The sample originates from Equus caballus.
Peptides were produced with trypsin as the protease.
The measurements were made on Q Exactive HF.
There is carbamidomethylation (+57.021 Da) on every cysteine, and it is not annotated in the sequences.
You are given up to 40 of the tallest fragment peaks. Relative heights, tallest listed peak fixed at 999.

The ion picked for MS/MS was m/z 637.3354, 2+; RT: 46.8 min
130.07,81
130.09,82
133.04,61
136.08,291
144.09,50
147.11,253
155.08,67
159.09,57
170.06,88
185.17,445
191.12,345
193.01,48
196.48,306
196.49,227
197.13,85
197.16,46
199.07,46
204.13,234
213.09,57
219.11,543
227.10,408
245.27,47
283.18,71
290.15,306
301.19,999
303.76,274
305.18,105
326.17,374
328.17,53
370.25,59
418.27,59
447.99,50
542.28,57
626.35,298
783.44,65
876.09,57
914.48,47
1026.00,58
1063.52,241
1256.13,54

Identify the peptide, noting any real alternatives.
FAAAMGVPEVPGK
How sure: almost certain, 99%

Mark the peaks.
{"130.09": "y1-17", "147.11": "y1", "155.08": "int(PG)", "191.12": "a2", "197.13": "int(VP)", "204.13": "y2", "219.11": "b2", "227.10": "int(PE)", "283.18": "y3-18", "290.15": "b3", "301.19": "y3", "326.17": "int(VPE)", "626.35": "y6"}

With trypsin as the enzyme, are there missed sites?
None.

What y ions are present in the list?
y1, y2, y3 and y6.

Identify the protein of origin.
Isoaspartyl peptidase/L-asparaginase (LOC100146450, A0A9L0SR30), residues 125 to 137; number of other genes with the same peptide: 1.